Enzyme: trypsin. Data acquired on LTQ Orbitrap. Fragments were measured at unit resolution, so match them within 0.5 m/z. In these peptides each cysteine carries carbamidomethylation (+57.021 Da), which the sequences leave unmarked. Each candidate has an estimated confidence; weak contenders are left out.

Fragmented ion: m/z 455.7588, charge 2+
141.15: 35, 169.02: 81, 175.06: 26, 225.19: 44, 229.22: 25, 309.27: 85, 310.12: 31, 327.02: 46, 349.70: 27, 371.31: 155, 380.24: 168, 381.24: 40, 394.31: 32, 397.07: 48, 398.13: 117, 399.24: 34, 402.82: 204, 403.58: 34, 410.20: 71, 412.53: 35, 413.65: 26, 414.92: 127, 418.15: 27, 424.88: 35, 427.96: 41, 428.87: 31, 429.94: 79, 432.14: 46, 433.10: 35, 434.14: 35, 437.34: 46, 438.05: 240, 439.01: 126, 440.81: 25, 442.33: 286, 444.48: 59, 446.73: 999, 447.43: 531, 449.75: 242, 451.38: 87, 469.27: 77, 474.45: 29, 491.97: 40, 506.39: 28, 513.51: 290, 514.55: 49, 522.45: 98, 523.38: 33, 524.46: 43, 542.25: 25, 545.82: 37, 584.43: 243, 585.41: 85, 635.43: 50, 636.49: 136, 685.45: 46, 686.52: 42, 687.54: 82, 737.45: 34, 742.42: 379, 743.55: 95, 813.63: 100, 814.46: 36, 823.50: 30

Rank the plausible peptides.
PAGTAAAPVR 0.90

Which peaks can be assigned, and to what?
141.15,a2
169.02,b2
309.27,b4-H2O
371.31,y3
380.24,b5-H2O
381.24,b5-H2O isotope
442.33,y4
446.73,parent-H2O++
451.38,b6-H2O
469.27,b6
513.51,y5
514.55,y5 isotope
584.43,y6
585.41,y6 isotope
685.45,y7
742.42,y8
743.55,y8 isotope
813.63,y9
814.46,y9 isotope

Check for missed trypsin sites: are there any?
None.

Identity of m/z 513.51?
The identity of the m/z 513.51 peak is y5: the last 5 residues (AAPVR), charge 1+.